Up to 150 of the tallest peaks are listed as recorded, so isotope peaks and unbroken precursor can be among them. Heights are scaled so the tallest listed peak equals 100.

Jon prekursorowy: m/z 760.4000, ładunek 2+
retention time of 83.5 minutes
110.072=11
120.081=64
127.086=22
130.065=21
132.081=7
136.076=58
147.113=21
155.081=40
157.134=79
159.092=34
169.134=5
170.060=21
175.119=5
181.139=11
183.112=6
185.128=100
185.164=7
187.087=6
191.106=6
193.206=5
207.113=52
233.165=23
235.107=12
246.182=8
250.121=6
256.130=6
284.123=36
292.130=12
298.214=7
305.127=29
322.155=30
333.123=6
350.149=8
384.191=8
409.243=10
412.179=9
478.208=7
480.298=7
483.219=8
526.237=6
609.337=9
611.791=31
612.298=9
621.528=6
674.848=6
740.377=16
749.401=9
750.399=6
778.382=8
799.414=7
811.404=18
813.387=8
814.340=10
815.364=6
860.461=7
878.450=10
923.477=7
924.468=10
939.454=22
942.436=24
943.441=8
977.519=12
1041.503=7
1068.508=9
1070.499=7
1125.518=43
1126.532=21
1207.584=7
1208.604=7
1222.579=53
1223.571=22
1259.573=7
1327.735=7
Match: ALLPGEGAAMAEYVK (very high)
Molecular formula: C68H110N16O21S
Calculated mass: 1518.7752 Da
Precursor mass error: +6.7 ppm
Bond coverage: 11 of 14
Neutral mass: 1518.785 Da
Stretches of unproven order: A1-L2, G7-A8, A11-E12
Peak annotations: y1 +K = 147.113 | y2 +V = 246.182 | y3 +Y = 409.243 | y5 +AE = 609.337 | y6 +M = 740.377 | y7 +A = 811.404 | y9 +GA = 939.454 | y10 +E = 1068.508 | y11 +G = 1125.518 | y12 +P = 1222.579 | y12++ = 611.791 | b2 +AL = 185.128 | b3 +L = 298.214 | y10-NH3++ = 526.237 | a2 = 157.134 | PG-CO internal = 127.086 | PG internal = 155.081 | PGE internal = 284.123 | PGEGAA internal = 483.219 | imm(Y) = 136.076 | y12++ 13C = 612.298

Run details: The sample was prepared from Homo sapiens. Recorded for this sample: material: cultured cells; fraction: HILIC fraction 6. Ions fragmented via HCD.